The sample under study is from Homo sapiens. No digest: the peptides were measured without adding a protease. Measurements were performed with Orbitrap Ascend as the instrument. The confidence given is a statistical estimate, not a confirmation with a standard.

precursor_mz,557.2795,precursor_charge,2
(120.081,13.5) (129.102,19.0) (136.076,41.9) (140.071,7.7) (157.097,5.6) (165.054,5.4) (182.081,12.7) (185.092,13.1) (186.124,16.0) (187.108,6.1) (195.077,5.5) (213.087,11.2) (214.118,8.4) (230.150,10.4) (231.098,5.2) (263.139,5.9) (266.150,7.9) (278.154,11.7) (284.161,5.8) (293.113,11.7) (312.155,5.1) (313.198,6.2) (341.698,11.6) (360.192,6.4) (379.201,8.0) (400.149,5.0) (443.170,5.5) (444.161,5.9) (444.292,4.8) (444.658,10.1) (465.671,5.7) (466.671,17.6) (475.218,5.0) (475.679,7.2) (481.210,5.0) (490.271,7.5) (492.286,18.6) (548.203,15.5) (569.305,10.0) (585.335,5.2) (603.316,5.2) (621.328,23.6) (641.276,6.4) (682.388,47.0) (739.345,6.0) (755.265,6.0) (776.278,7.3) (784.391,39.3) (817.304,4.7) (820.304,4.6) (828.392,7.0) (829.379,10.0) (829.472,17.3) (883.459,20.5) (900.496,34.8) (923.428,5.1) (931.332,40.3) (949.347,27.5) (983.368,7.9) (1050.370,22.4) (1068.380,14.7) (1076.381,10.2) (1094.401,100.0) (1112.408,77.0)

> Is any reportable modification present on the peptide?
No modification to report.

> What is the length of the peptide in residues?
Length: 9 residues.

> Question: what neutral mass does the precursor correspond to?
1112.544 Da, i.e. (m/z − 1.00728) × 2.

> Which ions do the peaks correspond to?
278.154: y2 +KM, 379.201: y3 +T, 492.286: y4 +L, 621.328: y5 +E, 784.391: y6 +Y, 883.459: y7 +V, 231.098: b2 +ET, 603.316: y5-18, 213.087: b2-18, 312.155: b3-18, 475.218: b4-18, 136.076: imm(Y)

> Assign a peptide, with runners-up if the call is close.
* ETVYELTKM: 0.99

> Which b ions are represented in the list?
b2.

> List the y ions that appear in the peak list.
y2, y3, y4, y5, y6 and y7.

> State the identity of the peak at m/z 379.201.
At m/z 379.201: y3, corresponding to the last 3 residues (TKM), charge 1+.